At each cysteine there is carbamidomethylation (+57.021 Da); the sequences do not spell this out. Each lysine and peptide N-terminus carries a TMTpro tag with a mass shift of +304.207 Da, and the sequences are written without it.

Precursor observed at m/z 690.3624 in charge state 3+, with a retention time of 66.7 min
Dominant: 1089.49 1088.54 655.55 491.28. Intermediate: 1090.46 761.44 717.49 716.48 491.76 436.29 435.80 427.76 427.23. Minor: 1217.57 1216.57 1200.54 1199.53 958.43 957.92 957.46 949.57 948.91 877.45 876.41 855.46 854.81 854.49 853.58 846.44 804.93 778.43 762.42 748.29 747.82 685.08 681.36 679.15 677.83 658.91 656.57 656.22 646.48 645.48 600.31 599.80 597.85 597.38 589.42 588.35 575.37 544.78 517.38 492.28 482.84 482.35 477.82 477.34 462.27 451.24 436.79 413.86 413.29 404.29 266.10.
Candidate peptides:
#1 VLAGAHQPDDGEITWR	99%
Modifications: only the fixed ones; Molecular formula: C85[13C]7H142N24[15N]2O28; Precursor mass error: -0.4 ppm; Backbone bonds with an ion: 10 of 15; Order not fixed by the main ion series: A3-G4, P8-D9, G11-E12, T14-R16
Peak labels: b1 (404.29) | b6^2+ (427.23) | y3 (462.27) | b7^2+ (491.28) | b2 (517.38) | y4 (575.37) | b9^2+ (597.38) | b4 (645.48) | b5 (716.48) | b5 iso1 (717.49) | y6 (761.44) | y6 iso1 (762.42) | b6 (853.58) | b6 iso1 (854.49) | y7 (876.41) | y9 (1088.54) | y10-NH3 (1199.53) | y10-NH3 iso1 (1200.54) | y10 (1216.57)

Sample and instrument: Sample: Streptomyces formicae. The sample: material: whole-cell biomass; medium: SFM agar; time: 5 days growth. Proteolysis: trypsin. Run on Orbitrap Eclipse, fragmented with CID. Low-resolution MS/MS; allow 0.5 m/z on fragment masses.